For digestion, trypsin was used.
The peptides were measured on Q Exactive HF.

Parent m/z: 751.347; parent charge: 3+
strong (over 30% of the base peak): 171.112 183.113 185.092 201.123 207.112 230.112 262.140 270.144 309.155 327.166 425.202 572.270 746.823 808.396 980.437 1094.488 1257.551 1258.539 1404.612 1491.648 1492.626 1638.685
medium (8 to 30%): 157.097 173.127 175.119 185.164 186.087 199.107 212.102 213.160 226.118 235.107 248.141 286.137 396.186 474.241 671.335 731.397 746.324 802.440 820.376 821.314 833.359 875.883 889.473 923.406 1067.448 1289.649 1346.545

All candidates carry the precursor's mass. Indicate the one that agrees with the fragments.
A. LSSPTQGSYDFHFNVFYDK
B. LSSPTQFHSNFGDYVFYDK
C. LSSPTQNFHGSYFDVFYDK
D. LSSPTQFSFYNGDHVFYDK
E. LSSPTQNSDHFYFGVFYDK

Choice D, LSSPTQFSFYNGDHVFYDK.

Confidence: 0.99
Explained peaks: 157.10 = int(SP-CO); 171.11 = int(PT-CO); 173.13 = a2; 183.11 = b2-H2O; 185.09 = int(SP); 199.11 = int(PT); 201.12 = b2; 207.11 = int(FS-CO); 212.10 = int(TQ-H2O); 230.11 = int(TQ); 235.11 = int(FS); 262.14 = y2; 270.14 = b3-H2O; 286.14 = int(SPT); 327.17 = y5-H2O++; 396.19 = y6-NH3++; 425.20 = y3; 572.27 = y4; 671.34 = y5; 746.32 = y12++; 746.82 = y12++ isotope; 808.40 = y6; 980.44 = y8; 1094.49 = y9; 1257.55 = y10; 1404.61 = y11; 1491.65 = y12